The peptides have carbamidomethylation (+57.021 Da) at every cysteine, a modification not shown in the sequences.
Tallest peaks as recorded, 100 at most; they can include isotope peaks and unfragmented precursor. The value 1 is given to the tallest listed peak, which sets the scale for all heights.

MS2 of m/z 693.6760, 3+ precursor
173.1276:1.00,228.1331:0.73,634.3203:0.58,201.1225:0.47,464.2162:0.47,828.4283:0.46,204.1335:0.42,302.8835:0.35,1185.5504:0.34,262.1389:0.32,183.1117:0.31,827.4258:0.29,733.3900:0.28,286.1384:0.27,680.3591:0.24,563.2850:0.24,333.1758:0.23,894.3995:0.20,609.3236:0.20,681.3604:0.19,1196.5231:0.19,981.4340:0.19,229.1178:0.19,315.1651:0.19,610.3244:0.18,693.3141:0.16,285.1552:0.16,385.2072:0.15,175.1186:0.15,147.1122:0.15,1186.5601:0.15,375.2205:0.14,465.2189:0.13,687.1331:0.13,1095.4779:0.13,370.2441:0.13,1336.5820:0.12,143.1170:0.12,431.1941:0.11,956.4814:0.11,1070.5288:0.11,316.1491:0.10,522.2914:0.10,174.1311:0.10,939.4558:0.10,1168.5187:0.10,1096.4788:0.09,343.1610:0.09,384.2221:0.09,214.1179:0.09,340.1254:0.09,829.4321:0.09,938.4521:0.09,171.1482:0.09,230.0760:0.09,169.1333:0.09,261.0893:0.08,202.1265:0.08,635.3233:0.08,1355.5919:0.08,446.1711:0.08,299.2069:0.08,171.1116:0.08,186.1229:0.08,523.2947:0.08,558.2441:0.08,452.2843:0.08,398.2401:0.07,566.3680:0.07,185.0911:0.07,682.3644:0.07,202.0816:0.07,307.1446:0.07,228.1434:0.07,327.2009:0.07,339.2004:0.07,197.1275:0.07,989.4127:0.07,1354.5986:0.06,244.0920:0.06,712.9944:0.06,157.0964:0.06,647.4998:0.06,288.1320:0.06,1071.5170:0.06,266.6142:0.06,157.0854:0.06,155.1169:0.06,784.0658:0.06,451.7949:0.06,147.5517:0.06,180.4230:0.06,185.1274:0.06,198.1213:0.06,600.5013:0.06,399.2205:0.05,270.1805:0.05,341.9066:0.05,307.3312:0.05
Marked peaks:
- y1 +K, 147.11
- y2 +G, 204.13
- y3 +E, 333.18
- y4 +M, 464.22
- y5 +V, 563.29
- y6 +A, 634.32
- y7 +V, 733.39
- y10 +N[+0.9840]SC, 1095.48
- y11 +T, 1196.52
- y13 +GT, 1354.60
- b3 +GAV, 228.13
- b4 +V, 327.20
- b5 +G, 384.22
- y2-H2O, 186.12
- y3-H2O, 315.17
- y3-NH3, 316.15
- y13-H2O, 1336.58
- a4, 299.21
- int(AVV), 270.18
- int(GID), 286.14
- int(VGID), 385.21
- int(GIDL), 399.22
- int(AVME), 431.19
- y4 iso1, 465.22
- y6 iso1, 635.32
- y10 iso1, 1096.48
- y13 iso1, 1355.59
Peptide call: GAVVGIDLGTTN[+0.9840]SCVAVMEGK - toss-up
Observed mass: 2078.006 Da

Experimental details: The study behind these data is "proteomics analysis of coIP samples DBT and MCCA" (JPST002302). Species of origin: Mus musculus. Experimental condition: genotype: wild type; treatment: anti-DBT antibody pull-down. The peptides result from digestion with trypsin. Measured on Q Exactive (HCD).